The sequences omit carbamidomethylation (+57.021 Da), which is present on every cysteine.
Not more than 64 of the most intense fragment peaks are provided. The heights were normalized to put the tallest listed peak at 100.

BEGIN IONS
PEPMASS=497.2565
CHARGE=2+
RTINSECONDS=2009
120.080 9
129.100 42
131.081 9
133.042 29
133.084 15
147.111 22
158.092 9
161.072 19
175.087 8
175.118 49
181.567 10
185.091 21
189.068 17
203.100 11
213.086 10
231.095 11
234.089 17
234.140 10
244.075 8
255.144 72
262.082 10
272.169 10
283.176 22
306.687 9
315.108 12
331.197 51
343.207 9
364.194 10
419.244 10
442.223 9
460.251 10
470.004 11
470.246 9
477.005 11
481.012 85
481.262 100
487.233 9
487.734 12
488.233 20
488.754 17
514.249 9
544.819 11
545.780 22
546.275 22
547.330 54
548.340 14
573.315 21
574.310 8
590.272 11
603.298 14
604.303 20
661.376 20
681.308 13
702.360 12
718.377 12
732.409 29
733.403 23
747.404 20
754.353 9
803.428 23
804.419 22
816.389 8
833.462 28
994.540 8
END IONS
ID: CTANPFRK
Reliability: probable
PTMs: only the fixed ones
Formula: C42H68N14O12S
Precursor error: +12.3 ppm
Share of listed intensity explained: 28%
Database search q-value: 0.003
Fragment annotation:
y4 547.330
y5^2+ 331.197
y1-18 129.100
a1 133.042
y6 732.409
y7 833.462
y1 147.111
y5 661.376
precursor-18^2+ 488.233
a2 234.089
b3-18 315.108
b2 262.082
immonium F 120.080
b2-18 244.075

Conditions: Sample origin: Homo sapiens. The enzyme used for digestion was trypsin. MS/MS on Orbitrap Eclipse, fragmentation by HCD.